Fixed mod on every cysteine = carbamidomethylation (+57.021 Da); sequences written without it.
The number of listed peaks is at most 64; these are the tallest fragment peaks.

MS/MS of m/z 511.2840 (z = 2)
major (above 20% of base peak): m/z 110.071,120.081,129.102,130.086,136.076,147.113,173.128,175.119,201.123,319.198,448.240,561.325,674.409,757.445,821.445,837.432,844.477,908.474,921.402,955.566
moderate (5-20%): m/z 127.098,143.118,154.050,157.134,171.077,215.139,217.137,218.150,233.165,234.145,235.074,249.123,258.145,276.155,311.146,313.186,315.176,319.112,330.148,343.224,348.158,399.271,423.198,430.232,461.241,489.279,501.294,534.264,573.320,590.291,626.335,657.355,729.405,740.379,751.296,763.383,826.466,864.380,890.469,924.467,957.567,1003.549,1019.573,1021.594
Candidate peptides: {"ISM[+15.9949]LLETAK": "99%"}
Molecular formula: C44H80N10O15S | Precursor mass error: +0.9 ppm | Share of listed intensity explained: 55% | Bond coverage: 8 of 8 | Order not shown by the fragments: none
Explained peaks:
y1-H2O	129.102
y1-NH3	130.086
y1	147.113
a2	173.128
b2	201.123
y2	218.150
y3	319.198
b3-H2O	330.148
b3	348.158
y4-H2O	430.232
y4	448.240
b4	461.241
y5	561.325
y6	674.409
y7-CH4SO	757.445
y7	821.445
y8-CH4SO	844.477
y8-H2O	890.469
y8	908.474

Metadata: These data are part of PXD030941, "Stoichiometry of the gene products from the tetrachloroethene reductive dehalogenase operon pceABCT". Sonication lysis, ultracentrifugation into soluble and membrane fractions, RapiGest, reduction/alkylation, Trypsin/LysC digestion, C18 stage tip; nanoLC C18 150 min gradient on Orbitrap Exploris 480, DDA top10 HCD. Protease used: trypsin. Spectrometer: Orbitrap Exploris 480.